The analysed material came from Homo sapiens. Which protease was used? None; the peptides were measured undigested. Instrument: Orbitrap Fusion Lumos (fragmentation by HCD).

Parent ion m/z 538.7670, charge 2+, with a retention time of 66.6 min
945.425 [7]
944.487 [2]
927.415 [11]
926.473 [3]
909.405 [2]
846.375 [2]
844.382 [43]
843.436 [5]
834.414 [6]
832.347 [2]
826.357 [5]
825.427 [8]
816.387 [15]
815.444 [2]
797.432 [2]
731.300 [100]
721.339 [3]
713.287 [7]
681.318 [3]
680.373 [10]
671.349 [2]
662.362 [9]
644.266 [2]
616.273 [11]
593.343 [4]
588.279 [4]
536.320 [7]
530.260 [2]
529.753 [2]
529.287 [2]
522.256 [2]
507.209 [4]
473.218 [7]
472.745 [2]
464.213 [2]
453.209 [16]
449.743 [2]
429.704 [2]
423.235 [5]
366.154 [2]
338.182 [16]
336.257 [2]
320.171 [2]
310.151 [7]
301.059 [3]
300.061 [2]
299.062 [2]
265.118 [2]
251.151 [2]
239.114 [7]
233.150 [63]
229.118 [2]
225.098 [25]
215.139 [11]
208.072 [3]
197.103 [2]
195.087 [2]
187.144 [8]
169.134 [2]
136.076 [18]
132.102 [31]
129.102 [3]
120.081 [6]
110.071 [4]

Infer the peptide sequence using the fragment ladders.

The precursor is at m/z 538.7670, its charge is 2+, and its neutral mass is 1075.519 Da.

b ladder as read from the N-terminus, with a proton (1.007) as the base:
b2 225.098: +224.091 = a gap, perhaps H + S
b3 338.182: +113.084 = L/I
b4 453.209: +115.027 = D
b5 616.273: +163.064 = Y
b6 731.300: +115.027 = D
b7 844.382: +113.082 = L/I
b8 945.425: +101.043 = T
How far from the last b ion to MH+ minus water? 113.09 = L/I

From these steps alone: {224.091}LDYDLTL. Each L may be isoleucine.

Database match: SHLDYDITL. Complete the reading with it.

- SH: calculated 224.091, observed 224.091
Calculated mass 1075.519 Da; observed 1075.519 Da.

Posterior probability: 99%
Annotation:
132.10,y1
233.15,y2
225.10,b2
338.18,b3
453.21,b4
616.27,b5
731.30,b6
366.15,b6^2+
844.38,b7
945.43,b8
473.22,b8^2+
215.14,y2-H2O
721.34,y6-H2O
320.17,b3-H2O
713.29,b6-H2O
927.42,b8-H2O
464.21,b8-H2O^2+
197.10,a2
588.28,a5
816.39,a7
229.12,int(LD)
251.15,int(HL)
507.21,int(LDYD)
110.07,immonium H
136.08,immonium Y